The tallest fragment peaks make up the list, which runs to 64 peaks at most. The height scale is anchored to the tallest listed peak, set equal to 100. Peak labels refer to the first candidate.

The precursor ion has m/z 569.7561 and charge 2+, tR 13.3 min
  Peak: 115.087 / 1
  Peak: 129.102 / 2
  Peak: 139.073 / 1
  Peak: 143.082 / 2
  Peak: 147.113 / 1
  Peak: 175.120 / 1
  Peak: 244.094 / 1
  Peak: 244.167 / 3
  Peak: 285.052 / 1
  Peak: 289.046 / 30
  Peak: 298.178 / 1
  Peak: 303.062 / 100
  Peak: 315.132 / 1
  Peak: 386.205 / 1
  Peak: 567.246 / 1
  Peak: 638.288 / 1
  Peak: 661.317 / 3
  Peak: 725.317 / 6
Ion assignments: y1 +K = 147.113, y5 = 567.246, y6 +A = 638.288, y7 +S = 725.317, b2 +AA = 143.082, b4 +DG = 315.132, y1-H2O = 129.102, y7-CH4SO = 661.317, a2 = 115.087
Candidate: AADGVSASDM[Oxidation]AK (confidence 0.90)
Modifications: oxidation on M10; Matched intensity: 12%; Bonds covered: 6 of 11; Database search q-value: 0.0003; Neutral mass: 1137.498 Da

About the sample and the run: Sample source (organism): Drosophila melanogaster. Experimental condition: strain: Schneider 2 (S2) cells; material: cultured cells; medium: Sf-900II serum-free medium. Proteins were cut into peptides with trypsin.